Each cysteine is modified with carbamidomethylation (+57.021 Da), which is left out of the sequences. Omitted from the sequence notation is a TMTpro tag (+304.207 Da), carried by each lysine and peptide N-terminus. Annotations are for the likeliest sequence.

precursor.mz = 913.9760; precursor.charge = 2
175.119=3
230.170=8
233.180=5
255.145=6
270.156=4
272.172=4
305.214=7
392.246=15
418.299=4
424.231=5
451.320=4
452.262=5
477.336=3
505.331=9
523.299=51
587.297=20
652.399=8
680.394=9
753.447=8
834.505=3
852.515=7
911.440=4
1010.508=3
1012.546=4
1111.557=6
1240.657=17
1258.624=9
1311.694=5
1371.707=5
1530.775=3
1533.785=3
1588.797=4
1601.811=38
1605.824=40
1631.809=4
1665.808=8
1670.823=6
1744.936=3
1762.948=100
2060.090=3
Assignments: y1+ (175.119), y2-NH3+ (255.145), y2+ (272.172), tag ion (305.214), b1+ (392.246), y4-CH4SO+ (452.262), a2+ (477.336), b2+ (505.331), y5-CH4SO+ (523.299), y5+ (587.297), b3+ (652.399), b4+ (753.447), b5-H2O+ (834.505), b5+ (852.515), y8-CH4SO+ (911.440), y9-CH4SO+ (1010.508), b6+ (1012.546), y10-CH4SO+ (1111.557), b8+ (1240.657), y11-CH4SO+ (1258.624), b9+ (1311.694), y12-CH4SO+ (1371.707)
Sequence: SIFTVCLDAPM[+15.9949]PR
Confidence: 99%
Lower-ranked matches: -
Modifications: oxidation on M11 | Elemental formula: C74[13C]7H132N18[15N]2O23S2 | Calculated monoisotopic mass: 1825.9391 Da | Intensity explained: 44% | Protein match: Carnitine O-acetyltransferase (CRAT, A0A9F2RDZ1) | Organism: Python bivittatus

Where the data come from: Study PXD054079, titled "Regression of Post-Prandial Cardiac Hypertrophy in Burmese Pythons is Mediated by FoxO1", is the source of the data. Organism(s): Python bivittatus. Conditions of this sample: material: heart ventricle tissue; mixed: pooled feeding timepoints (TMT multiplex). The protease here was trypsin. The mass spectrometer was Q Exactive HF-X. Note that fragments of known charge are reported as if singly charged.